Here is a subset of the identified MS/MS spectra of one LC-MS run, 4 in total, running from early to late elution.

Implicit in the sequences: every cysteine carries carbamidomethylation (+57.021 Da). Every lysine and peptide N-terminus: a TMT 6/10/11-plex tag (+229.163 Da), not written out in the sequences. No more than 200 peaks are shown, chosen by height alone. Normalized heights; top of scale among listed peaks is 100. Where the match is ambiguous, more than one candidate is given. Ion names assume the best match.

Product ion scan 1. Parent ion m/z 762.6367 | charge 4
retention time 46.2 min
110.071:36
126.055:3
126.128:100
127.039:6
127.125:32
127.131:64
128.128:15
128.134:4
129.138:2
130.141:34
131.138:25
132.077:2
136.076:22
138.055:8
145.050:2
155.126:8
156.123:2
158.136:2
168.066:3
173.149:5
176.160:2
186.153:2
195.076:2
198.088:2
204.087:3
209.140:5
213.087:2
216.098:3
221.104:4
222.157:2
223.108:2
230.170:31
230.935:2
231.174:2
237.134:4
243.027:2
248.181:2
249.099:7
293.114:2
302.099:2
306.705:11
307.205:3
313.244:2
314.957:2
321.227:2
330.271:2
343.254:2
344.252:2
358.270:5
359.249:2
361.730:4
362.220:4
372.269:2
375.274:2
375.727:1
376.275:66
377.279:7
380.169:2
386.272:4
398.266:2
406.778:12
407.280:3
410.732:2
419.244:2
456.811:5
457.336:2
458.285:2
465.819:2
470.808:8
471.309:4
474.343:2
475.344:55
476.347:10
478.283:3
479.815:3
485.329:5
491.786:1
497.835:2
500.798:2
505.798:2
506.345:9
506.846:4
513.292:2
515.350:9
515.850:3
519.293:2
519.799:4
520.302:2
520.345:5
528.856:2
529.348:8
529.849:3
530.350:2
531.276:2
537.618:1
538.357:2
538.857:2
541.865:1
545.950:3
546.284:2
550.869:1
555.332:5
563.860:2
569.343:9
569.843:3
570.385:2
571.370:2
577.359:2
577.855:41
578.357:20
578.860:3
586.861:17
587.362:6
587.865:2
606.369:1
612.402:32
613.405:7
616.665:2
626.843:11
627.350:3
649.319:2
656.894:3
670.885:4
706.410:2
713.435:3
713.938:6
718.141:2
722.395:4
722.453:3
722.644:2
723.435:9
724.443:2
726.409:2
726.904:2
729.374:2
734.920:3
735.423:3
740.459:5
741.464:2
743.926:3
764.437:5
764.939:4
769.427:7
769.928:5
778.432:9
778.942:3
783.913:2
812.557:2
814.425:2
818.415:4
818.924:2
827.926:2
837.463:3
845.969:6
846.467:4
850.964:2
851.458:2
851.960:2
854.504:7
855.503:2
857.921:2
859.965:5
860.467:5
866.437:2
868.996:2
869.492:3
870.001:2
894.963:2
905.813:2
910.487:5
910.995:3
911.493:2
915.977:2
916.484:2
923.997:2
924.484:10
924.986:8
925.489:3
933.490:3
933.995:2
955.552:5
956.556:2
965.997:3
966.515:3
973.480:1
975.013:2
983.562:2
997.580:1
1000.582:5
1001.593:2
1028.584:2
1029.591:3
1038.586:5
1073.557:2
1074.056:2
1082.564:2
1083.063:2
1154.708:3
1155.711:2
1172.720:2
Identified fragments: imm(H) (110.071), tag reporter (126.128), tag reporter (127.125), tag reporter (127.131), tag reporter (128.128), tag reporter (128.134), tag reporter (129.138), tag reporter (130.141), tag reporter (131.138), imm(Y) (136.076), int SQ-18 (198.088), int HV-28 (209.140), int SQ (216.098), whole tag (230.170), whole tag+i (231.174), int HV (237.134), int YE (293.114), int N[+0.9840]GE (302.099), y3^2 (306.705), y3^2+i (307.205), y1-17 (359.249), y4-17^2 (362.220), b2^2 (372.269), y1 (376.275), y1+i (377.279), int NQH (380.169), b1 (386.272), b3-18^2 (406.778), b3-18^2+i (407.280), y5-17^2 (419.244), y2-18 (457.336), b4-18^2 (470.808), b4-18^2+i (471.309), y2 (475.344), y2+i (476.347), y6^2 (478.283), b4^2 (479.815), b5-18^2 (520.345), b5^2 (529.348), b5^2+i (529.849), b5^2+2i (530.350), b6-18^2 (577.855), b6-18^2+i (578.357), b6-18^2+2i (578.860), b6^2 (586.861), b6^2+i (587.362), b6^2+2i (587.865), b7-18^2 (606.369), y3 (612.402), y3+i (613.405), b13^3 (649.319), b8-18^2 (670.885), b9-18^2 (706.410), y4-18 (722.453), y4-17 (723.435), y4-17+i (724.443), b10-18^2 (734.920), b10-18^2+i (735.423), y4 (740.459), y4+i (741.464), b10^2 (743.926), b11-98^2 (778.432), b3-18 (812.557), b11-18^2 (818.415), b11-18^2+i (818.924), y5 (854.504), y5+i (855.503), b12-98^2 (859.965), b12-98^2+i (860.467), b13-98^2 (924.484), b13-98^2+i (924.986), b13-98^2+2i (925.489), y6 (955.552), y6+i (956.556), b13^2 (973.480), y7-64 (1038.586), b6-18 (1154.708), b6-18+i (1155.711), b6 (1172.720)
Proposed peptide: RKSQVN[+0.9840]GEAGS[+79.9663]YEM[+15.9949]TNQHVK
Certainty: strong, 90%
Bond coverage: 13 of 19; Precursor neutral mass: 3046.518 Da; Residues the ladder does not order: S3-Q4, G7-G10, S11-E13

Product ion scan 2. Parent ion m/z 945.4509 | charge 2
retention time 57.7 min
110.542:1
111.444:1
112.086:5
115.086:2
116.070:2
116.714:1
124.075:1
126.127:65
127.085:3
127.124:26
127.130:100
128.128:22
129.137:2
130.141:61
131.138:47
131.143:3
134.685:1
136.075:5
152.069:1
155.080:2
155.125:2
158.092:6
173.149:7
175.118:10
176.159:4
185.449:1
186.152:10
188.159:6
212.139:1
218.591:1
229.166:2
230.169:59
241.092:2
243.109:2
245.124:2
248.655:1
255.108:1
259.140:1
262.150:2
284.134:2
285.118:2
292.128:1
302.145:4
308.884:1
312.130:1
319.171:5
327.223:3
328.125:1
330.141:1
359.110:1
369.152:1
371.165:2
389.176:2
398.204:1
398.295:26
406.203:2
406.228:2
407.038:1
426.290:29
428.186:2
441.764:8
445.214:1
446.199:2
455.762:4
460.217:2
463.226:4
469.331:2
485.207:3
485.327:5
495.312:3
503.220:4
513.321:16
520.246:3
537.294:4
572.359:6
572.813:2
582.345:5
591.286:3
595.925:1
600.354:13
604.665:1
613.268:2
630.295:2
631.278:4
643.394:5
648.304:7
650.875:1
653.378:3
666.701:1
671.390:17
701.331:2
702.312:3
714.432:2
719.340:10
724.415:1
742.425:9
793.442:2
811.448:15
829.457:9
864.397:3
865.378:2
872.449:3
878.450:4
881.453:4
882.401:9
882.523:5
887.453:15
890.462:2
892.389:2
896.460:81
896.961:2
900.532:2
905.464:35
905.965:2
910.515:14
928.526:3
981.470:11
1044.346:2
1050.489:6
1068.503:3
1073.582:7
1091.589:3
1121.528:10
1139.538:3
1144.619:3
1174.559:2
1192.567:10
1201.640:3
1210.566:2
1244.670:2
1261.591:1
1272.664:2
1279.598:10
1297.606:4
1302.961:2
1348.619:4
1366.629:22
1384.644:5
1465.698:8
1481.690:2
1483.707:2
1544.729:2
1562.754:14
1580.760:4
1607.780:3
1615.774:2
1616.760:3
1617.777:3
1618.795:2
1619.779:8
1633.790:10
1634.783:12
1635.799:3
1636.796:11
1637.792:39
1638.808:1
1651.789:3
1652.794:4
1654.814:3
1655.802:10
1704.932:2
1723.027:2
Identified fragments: imm(R-17) (112.086), tag reporter (126.127), tag reporter (127.124), tag reporter (127.130), tag reporter (128.128), tag reporter (129.137), tag reporter (130.141), tag reporter (131.138), tag reporter (131.143), imm(Y) (136.075), y1-17 (158.092), y1 (175.118), whole tag (230.169), int GAGG (243.109), y2-17 (245.124), y2 (262.150), int YAG (292.128), y3-17 (302.145), y3 (319.171), b1 (327.223), y4-17 (389.176), a2 (398.295), y4 (406.203), b2 (426.290), y5-18 (445.214), y5-17 (446.199), y5 (463.226), a3 (485.327), b3-18 (495.312), y6-17 (503.220), b3 (513.321), y6 (520.246), a4 (572.359), b4-18 (582.345), y7 (591.286), b4 (600.354), y8-18 (630.295), y8-17 (631.278), a5 (643.394), y8 (648.304), b5-18 (653.378), b5 (671.390), y9-18 (701.331), y9-17 (702.312), a6 (714.432), y9 (719.340), b6-18 (724.415), b6 (742.425), b7-98 (811.448), y10-18 (864.397), y10-17 (865.378), y10 (882.401), parent-98^2 (896.460), parent-98^2+i (896.961), b8-98 (910.515), y11 (981.470), y12-98 (1050.489), b9-98 (1073.582), y13-98 (1121.528), b10-98 (1144.619), y14-98 (1192.567), b11-98 (1201.640), b12-98 (1272.664), y15-98 (1279.598), y16-98 (1366.629), y17-98 (1465.698)
Proposed peptide: PVSSAAS[+79.9663]VYAGAGGSGSR
Certainty: very strong, 99%
Bond coverage: 17 of 17; Precursor neutral mass: 1888.887 Da; Residues the ladder does not order: none

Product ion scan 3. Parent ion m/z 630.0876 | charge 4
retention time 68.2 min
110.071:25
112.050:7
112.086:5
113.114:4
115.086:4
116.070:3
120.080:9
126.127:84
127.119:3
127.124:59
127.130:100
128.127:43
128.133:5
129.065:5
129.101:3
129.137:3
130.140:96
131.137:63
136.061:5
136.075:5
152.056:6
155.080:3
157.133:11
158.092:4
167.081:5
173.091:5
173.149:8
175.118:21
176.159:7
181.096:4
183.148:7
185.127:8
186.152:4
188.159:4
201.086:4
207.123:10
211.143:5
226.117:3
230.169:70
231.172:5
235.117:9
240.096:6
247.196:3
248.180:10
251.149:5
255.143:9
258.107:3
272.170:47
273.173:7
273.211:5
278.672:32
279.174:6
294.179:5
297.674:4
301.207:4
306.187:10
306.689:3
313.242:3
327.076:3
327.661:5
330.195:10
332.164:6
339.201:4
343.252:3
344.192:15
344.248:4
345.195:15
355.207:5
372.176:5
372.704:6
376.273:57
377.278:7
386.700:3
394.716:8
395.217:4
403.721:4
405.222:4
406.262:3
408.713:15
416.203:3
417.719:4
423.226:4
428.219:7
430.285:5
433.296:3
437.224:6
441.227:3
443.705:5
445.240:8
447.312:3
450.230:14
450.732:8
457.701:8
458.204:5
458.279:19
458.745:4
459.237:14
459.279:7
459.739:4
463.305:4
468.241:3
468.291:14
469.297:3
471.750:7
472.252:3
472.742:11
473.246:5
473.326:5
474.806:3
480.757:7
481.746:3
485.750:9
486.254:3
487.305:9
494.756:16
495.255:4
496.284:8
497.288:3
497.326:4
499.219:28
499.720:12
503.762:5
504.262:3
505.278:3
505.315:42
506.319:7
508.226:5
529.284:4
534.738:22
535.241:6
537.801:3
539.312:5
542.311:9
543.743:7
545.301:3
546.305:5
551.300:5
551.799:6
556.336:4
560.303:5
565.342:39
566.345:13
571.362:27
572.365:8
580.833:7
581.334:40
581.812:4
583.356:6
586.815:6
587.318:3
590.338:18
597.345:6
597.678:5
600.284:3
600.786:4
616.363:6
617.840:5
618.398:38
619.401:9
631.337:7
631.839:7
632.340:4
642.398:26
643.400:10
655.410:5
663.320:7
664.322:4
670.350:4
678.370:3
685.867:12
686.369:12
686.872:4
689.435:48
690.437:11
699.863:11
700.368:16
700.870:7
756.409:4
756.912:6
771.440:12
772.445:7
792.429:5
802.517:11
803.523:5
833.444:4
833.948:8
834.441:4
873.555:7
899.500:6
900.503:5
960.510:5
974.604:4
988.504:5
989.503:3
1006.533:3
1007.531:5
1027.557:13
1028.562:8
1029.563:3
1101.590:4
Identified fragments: imm(H) (110.071), imm(R-17) (112.086), tag reporter (126.127), tag reporter (127.119), tag reporter (127.124), tag reporter (127.130), tag reporter (128.127), tag reporter (128.133), tag reporter (129.137), tag reporter (130.140), tag reporter (131.137), y1-17 (158.092), y1 (175.118), whole tag (230.169), whole tag+i (231.172), y2-17 (255.143), y2 (272.170), y2+i (273.173), y5^2 (332.164), y3-98 (355.207), int PHH (372.176), a2 (430.285), b2 (458.279), b2+i (459.279), y4-98 (468.291), y4-98+i (469.297), y5-98 (565.342), y5-98+i (566.345), b3 (571.362), b3+i (572.365), b4 (642.398), b4+i (643.400), y5 (663.320), y5+i (664.322), b10^2 (699.863), b10^2+i (700.368), b10^2+2i (700.870), b11^2 (756.409), b11^2+i (756.912), b5 (771.440), b5+i (772.445), b13-18^2 (833.444), b13-18^2+i (833.948), b6 (899.500), b6+i (900.503), b7 (1027.557), b7+i (1028.562), b7+2i (1029.563)
Proposed peptide: DLLAEQQPHHLATAVPLT[+79.9663]PR selected as M+1
Certainty: very strong, 99%
Bond coverage: 11 of 19; Precursor neutral mass: 2516.321 Da (M+1 peak); Residues the ladder does not order: D1-L2, P8-H10, A12-V15, P16-T18

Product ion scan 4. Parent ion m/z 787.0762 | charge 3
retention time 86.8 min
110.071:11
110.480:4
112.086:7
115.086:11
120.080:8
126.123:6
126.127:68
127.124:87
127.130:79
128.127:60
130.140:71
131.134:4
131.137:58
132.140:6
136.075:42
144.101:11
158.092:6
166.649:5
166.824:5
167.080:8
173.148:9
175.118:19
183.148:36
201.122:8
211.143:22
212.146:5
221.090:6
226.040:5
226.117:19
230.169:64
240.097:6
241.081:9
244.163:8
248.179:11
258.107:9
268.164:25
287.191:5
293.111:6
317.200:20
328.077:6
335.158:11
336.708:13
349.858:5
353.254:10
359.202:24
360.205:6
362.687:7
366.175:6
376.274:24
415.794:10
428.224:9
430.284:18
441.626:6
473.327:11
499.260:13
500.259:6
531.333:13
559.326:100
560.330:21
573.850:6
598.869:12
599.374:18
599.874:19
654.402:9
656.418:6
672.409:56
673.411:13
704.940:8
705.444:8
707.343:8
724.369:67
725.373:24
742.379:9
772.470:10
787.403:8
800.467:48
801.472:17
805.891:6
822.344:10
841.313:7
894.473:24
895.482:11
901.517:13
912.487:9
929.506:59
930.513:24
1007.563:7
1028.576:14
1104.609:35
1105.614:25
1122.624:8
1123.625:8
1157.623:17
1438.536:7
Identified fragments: imm(R-17) (112.086), tag reporter (126.123), tag reporter (126.127), tag reporter (127.124), tag reporter (127.130), tag reporter (128.127), tag reporter (130.140), tag reporter (131.134), tag reporter (131.137), tag reporter+i (132.140), y1-17 (158.092), y1 (175.118), int PL-28 (183.148), int PL (211.143), int PL+i (212.146), int PQ (226.117), whole tag (230.169), int QE-18 (240.097), int QE (258.107), int PLG (268.164), b1 (317.200), y3 (359.202), y3+i (360.205), y7-98^2 (362.687), y4-98 (428.224), b2 (430.284), y5-98 (499.260), y5-98+i (500.259), a3 (531.333), b3 (559.326), b3+i (560.330), b4-18 (654.402), b4 (672.409), b4+i (673.411), y13-17^2 (707.343), y7-98 (724.369), y7-98+i (725.373), a5 (772.470), b5 (800.467), b5+i (801.472), y7 (822.344), y9-98 (894.473), y9-98+i (895.482), a6 (901.517), b6-17 (912.487), b6 (929.506), b6+i (930.513), y10-98 (1007.563), b7 (1028.576), y11-98 (1104.609), y11-98+i (1105.614), b8 (1157.623)
Proposed peptide: SLELQEVEPLGLPQAS[+79.9663]PSR
Certainty: very strong, 98%
Bond coverage: 11 of 18; Precursor neutral mass: 2358.207 Da; Termini: one end was not made by the enzyme; Residues the ladder does not order: P9-L12, P13-S16, P17-S18

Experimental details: The sample analysed here came from Homo sapiens. The sample was digested using trypsin. MS instrument: Q Exactive.